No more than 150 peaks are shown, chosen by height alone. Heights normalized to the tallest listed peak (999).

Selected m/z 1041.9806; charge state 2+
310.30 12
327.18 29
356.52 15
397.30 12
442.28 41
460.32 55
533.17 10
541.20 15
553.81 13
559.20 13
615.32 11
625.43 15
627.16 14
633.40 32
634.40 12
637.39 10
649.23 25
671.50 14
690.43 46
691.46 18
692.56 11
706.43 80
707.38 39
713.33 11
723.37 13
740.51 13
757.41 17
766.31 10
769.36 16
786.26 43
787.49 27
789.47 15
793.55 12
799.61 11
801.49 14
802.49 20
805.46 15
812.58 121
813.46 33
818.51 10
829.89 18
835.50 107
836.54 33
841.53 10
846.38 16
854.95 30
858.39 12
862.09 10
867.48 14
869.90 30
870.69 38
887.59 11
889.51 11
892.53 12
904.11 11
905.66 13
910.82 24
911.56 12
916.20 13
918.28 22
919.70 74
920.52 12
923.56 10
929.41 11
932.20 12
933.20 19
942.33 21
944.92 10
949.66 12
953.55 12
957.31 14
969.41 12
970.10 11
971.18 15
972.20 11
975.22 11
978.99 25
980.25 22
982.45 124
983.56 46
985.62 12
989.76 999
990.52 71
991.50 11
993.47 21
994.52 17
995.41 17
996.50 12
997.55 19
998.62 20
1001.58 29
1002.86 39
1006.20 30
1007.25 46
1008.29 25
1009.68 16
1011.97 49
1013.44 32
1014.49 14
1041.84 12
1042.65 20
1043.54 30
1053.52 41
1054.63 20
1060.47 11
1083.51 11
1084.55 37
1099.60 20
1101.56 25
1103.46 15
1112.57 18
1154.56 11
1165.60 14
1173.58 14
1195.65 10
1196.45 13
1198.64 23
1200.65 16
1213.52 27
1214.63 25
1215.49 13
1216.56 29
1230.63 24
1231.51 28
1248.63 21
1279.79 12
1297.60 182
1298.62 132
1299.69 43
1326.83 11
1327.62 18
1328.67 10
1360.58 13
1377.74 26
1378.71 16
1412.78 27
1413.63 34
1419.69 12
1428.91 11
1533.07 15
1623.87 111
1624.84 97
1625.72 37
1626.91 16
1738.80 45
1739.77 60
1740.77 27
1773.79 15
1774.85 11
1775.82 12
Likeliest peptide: (cam)-STVDPNDPFAFEGPEIYK - more likely than not
Annotation: [(327.18, "b3-H2O"), (442.28, "b4-H2O"), (460.32, "b4"), (706.43, "y6"), (707.38, "y6+i"), (786.26, "b7"), (812.58, "y14^2"), (835.50, "y7"), (836.54, "y7+i"), (869.90, "y15^2"), (982.45, "y8"), (983.56, "y8+i"), (1013.44, "b9-NH3"), (1014.49, "b9-NH3+i"), (1053.52, "y9"), (1054.63, "y9+i"), (1084.55, "b10-NH3"), (1101.56, "b10"), (1230.63, "b11-H2O"), (1231.51, "b11-NH3"), (1248.63, "b11"), (1297.60, "y11"), (1298.62, "y11+i"), (1377.74, "b12"), (1378.71, "b12+i"), (1412.78, "y12"), (1623.87, "y14"), (1624.84, "y14+i"), (1738.80, "y15"), (1739.77, "y15+i")]

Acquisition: The sample analysed here came from Drosophila melanogaster. The sample: material: brain (adult neurons); genotype: elavGS-driven polyPR (90-100 repeats) with GSTAP tag; treatment: bait: polyPR; extract: tandem affinity purification (GSTAP). enzyme=trypsin. Which instrument and fragmentation? LTQ Orbitrap Velos and CID. The fragment scans are low resolution (about ±0.5 m/z).